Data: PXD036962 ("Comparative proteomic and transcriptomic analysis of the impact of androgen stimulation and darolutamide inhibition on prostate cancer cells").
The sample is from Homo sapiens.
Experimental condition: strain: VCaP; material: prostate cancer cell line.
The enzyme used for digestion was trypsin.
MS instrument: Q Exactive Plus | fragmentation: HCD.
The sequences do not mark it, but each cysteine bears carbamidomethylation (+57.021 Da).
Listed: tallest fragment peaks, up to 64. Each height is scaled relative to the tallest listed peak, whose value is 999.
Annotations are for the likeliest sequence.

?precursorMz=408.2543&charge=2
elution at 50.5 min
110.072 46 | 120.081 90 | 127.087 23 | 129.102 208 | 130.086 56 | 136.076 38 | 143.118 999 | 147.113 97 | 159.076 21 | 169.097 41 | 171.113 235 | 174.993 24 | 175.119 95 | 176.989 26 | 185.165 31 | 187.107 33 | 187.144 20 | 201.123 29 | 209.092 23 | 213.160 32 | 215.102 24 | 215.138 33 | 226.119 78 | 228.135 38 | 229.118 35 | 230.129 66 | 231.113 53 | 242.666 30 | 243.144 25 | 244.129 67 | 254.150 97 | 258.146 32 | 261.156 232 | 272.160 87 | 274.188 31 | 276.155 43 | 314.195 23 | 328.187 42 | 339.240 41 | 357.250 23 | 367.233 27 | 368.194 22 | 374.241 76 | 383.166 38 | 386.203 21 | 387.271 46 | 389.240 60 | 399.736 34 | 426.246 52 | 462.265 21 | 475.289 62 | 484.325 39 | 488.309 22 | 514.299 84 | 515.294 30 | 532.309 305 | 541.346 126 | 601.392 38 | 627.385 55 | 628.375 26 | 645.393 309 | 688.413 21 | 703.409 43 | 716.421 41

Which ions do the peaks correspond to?
y1 +K: 147.113
y2 +N: 261.156
y3 +L: 374.241
y4 +T: 475.289
y5 +G: 532.309
y6 +L: 645.393
b2 +GI: 171.113
y1-H2O: 129.102
y1-NH3: 130.086
y2-H2O: 243.144
y2-NH3: 244.129
y5-H2O: 514.299
y5-NH3²⁺: 258.146
y6-H2O: 627.385
y6-H2O²⁺: 314.195
a2: 143.118
precursor-NH3²⁺: 399.736
internal GT: 159.076
internal TL-CO: 187.144
internal TL: 215.138
internal LN: 228.135
internal LGT-H2O: 254.150
internal LGT: 272.160
internal GTLN: 386.203

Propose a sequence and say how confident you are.
#1 GILGTLNK [99%]

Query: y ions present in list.
y1, y2, y3, y4, y5 and y6.

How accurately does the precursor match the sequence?
Compared with the calculated m/z (408.2529), the error amounts to +3.4 ppm.

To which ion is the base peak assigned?
At m/z 143.118: a2, corresponding to the first 2 residues (GI), charge 1+, minus CO.